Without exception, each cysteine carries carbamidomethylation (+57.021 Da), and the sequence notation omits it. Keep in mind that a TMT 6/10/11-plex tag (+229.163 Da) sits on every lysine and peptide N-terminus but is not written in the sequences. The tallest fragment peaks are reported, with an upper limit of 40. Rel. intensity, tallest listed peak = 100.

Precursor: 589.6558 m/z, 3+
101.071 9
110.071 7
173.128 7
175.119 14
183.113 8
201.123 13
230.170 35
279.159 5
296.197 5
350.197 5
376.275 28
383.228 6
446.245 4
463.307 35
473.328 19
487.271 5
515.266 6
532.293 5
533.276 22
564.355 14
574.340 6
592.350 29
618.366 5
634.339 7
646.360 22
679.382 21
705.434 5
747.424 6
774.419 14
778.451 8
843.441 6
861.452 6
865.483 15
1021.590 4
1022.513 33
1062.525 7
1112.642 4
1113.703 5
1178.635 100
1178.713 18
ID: SESLQSSNIESK (very strong)
Mods: only the fixed ones
Elemental formula: C68[13C]8H129N17[15N]2O28
Precursor error: -0.4 ppm
Matched intensity: 42%
Bond coverage: 9 of 11
Species: Homo sapiens
Measured neutral mass: 1765.946 Da
Residues whose order the peaks leave open: S1-E2, S7-N8
Peak annotations:
230.170 intact tag
463.307 y2
592.350 y3
376.275 y1
533.276 b3
646.360 b4
774.419 b5
101.071 imm(Q)
1062.525 b8
574.340 y3-H2O
861.452 b6
843.441 b6-H2O
515.266 b3-H2O
618.366 a4
705.434 y4
446.245 b2

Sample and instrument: In terms of species, the sample is from Homo sapiens. The sample: material: esophageal biopsy; multiplexed: Barrett's esophagus, paired adjacent normal and non-Barrett's control biopsies. The proteins had been digested by trypsin. Data were collected on Q Exactive HF-X. Charge deconvolution was applied to those fragments whose charge was readable.